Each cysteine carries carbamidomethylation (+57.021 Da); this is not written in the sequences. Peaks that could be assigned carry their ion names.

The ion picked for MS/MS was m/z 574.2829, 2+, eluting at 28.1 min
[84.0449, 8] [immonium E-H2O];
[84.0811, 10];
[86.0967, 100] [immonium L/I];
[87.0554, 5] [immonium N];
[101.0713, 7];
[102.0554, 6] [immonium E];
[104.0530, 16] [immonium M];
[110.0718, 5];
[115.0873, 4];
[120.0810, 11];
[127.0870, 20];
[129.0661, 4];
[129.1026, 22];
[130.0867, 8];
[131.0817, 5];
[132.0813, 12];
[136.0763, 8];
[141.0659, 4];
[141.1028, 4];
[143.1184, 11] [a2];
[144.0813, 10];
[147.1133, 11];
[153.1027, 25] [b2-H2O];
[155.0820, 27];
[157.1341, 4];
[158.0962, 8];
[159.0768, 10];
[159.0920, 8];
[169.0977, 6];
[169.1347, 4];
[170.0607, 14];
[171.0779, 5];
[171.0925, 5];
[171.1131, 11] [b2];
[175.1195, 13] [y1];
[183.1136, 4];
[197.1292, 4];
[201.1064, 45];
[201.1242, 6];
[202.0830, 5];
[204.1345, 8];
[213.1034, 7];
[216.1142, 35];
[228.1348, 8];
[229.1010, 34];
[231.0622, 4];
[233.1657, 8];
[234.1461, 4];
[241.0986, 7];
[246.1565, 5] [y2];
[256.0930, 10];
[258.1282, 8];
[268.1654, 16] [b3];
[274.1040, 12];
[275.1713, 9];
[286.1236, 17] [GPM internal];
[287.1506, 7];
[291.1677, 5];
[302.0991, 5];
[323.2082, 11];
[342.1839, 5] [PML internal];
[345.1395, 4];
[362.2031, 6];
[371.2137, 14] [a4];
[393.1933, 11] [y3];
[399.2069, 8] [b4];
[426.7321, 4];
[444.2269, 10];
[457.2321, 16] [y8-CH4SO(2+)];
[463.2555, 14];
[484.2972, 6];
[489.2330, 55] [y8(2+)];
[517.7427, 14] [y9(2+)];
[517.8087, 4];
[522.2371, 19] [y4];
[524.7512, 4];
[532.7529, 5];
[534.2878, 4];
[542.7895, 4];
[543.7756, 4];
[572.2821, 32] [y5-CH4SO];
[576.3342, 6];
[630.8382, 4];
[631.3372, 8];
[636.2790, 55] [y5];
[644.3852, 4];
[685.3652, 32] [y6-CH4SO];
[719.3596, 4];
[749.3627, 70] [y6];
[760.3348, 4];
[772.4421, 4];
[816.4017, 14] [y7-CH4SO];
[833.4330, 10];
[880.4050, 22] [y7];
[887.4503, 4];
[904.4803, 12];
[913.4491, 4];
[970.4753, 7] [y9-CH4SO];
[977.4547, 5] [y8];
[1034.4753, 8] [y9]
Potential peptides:
1) IGPMLNEM(+15.99)AR: very high, 99%
Calculated mass: 1146.5526 Da | Intensity explained: 50% | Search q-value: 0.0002 | Order taken from the database: none

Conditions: Conditions of this sample: organism: Arabidopsis thaliana; strain: Columbia; material: submerged culture medium; genotype: wild type; medium: B5 liquid medium with 1% sucrose; extract: Lys-C/trypsin digest. Proteins were cut into peptides with trypsin. Precursors were fragmented using HCD; instrument: Q Exactive.